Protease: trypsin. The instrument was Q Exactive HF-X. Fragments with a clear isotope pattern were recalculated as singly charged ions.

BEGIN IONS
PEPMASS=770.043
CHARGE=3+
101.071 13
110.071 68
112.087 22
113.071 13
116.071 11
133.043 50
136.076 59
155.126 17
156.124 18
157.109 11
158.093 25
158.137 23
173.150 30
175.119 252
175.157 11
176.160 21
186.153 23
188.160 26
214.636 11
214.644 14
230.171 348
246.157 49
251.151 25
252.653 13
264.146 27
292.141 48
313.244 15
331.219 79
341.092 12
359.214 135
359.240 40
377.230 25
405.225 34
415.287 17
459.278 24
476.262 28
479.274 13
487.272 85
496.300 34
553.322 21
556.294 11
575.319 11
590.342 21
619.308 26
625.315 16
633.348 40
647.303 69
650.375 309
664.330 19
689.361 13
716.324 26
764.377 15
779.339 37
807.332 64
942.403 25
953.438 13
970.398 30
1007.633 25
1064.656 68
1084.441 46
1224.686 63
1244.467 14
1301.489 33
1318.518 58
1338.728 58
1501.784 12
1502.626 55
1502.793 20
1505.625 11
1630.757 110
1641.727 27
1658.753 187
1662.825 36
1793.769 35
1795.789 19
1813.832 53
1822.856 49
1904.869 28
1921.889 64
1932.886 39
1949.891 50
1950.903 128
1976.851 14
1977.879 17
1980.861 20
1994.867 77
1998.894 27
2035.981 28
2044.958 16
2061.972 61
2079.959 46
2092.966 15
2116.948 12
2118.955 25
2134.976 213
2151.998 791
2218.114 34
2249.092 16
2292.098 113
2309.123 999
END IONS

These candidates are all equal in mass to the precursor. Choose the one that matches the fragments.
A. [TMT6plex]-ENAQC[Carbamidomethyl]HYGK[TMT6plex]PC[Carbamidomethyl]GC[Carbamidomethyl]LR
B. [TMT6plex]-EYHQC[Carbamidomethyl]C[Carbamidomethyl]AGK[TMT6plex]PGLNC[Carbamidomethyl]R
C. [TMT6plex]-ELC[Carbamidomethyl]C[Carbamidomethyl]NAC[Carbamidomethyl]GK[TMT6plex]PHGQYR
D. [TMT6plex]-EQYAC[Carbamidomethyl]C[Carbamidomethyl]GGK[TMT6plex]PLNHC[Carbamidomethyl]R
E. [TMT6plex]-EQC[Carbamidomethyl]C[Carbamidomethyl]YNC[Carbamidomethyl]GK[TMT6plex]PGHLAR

E, peptide [TMT6plex]-EQC[Carbamidomethyl]C[Carbamidomethyl]YNC[Carbamidomethyl]GK[TMT6plex]PGHLAR. For the b and y ions, the match counts are 3 for A, 4 for B, 3 for C, 4 for D and 21 for E.

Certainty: confident, 99%
Fragment matches: 175.12 (y1+) | 246.16 (y2+) | 359.24 (y3+) | 496.30 (y4+) | 553.32 (y5+) | 650.38 (y6+) | 1007.63 (y7+) | 1064.66 (y8+) | 1224.69 (y9+) | 1338.73 (y10+) | 1501.78 (y11+) | 359.21 (b1+) | 487.27 (b2+) | 647.30 (b3+) | 807.33 (b4+) | 970.40 (b5+) | 1084.44 (b6+) | 1244.47 (b7+) | 1301.49 (b8+) | 1658.75 (b9+) | 1949.89 (b12+) | 157.11 (y1-H2O+) | 158.09 (y1-NH3+) | 479.27 (y4-NH3+) | 633.35 (y6-NH3+) | 1641.73 (b9-NH3+) | 1795.79 (b11-NH3+) | 2044.96 (b13-H2O+) | 331.22 (a1+) | 459.28 (a2+) | 619.31 (a3+) | 779.34 (a4+) | 942.40 (a5+) | 1630.76 (a9+) | 1921.89 (a12+) | 292.14 (internal PGH) | 405.23 (internal PGHL) | 476.26 (internal PGHLA) | 575.32 (internal C[Carbamidomethyl]GK[TMT6plex]) | 689.36 (internal NC[Carbamidomethyl]GK[TMT6plex]) | 101.07 (imm. Q) | 110.07 (imm. H) | 112.09 (imm. R-NH3) | 133.04 (imm. C(cam)) | 136.08 (imm. Y) | 230.17 (whole tag) | 1502.79 (y11+ 13C)